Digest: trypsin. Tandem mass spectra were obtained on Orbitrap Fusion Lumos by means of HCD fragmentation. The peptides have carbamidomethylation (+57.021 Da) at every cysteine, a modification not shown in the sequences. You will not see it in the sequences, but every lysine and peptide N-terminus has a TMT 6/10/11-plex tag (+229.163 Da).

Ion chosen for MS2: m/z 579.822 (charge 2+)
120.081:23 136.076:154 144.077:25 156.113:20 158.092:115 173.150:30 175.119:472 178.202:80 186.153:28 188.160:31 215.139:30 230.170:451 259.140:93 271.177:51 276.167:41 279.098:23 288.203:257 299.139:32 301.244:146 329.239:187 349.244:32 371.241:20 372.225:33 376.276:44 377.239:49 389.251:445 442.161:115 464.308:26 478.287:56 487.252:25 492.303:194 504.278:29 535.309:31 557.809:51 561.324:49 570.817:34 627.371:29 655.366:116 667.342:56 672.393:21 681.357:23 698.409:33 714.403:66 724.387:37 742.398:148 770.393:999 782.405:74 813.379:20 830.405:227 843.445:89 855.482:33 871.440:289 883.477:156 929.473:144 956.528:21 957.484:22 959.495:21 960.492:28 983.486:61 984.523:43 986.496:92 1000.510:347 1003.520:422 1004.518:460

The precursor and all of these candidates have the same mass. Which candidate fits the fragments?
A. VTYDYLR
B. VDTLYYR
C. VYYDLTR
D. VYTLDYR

C, that is, VYYDLTR. Matching b and y ions: 6 for A, 4 for B, 12 for C and 6 for D.

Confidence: near certain
Marked peaks: 136.08 imm(Y), 158.09 y1-NH3, 175.12 y1, 215.14 int LT, 230.17 intact tag, 259.14 y2-NH3, 276.17 y2, 279.10 int YD, 301.24 a1, 329.24 b1, 371.24 y3-H2O, 372.23 y3-NH3, 389.25 y3, 442.16 int YYD, 464.31 a2, 487.25 y4-NH3, 492.30 b2, 504.28 y4, 570.82 prec-H2O²⁺, 627.37 a3, 655.37 b3, 667.34 y5, 742.40 a4, 770.39 b4, 813.38 y6-NH3, 830.41 y6, 855.48 a5, 883.48 b5, 956.53 a6, 984.52 b6